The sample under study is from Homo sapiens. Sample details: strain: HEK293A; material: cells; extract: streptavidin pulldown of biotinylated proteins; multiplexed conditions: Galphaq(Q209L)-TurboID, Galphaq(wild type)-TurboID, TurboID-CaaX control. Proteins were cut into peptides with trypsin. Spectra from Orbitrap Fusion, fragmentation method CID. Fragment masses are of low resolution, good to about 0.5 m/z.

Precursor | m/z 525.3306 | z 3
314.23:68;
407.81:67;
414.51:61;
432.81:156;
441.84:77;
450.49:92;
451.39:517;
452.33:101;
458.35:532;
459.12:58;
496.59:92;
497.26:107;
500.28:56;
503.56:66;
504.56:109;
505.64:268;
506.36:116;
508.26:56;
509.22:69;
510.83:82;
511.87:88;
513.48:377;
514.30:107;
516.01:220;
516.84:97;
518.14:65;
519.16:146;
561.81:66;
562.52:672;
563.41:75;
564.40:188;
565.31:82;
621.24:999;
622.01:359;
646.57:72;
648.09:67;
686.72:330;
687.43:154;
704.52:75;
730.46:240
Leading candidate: [+304.2071]-VYLTTQLK[+304.2071]
Reliability: 0.90
Modified residues: a TMTpro tag on the N-terminus and a TMTpro tag on K8 | Formula: C61[13C]14H126N12[15N]4O19 | Calculated monoisotopic mass: 1572.9736 Da | Mass error: -2.3 ppm | Cleavages seen: 4 of 7 | Organism: Homo sapiens | Observed mass: 1572.970 Da | Residues whose order the peaks leave open: V1-Y2, L3-T5
Marked peaks: b5-H2O++ 432.81, b5++ 441.84, y1 451.39, y1 M+1 452.33, y6++ 504.56, b7++ 562.52, y2 564.40, y2 M+1 565.31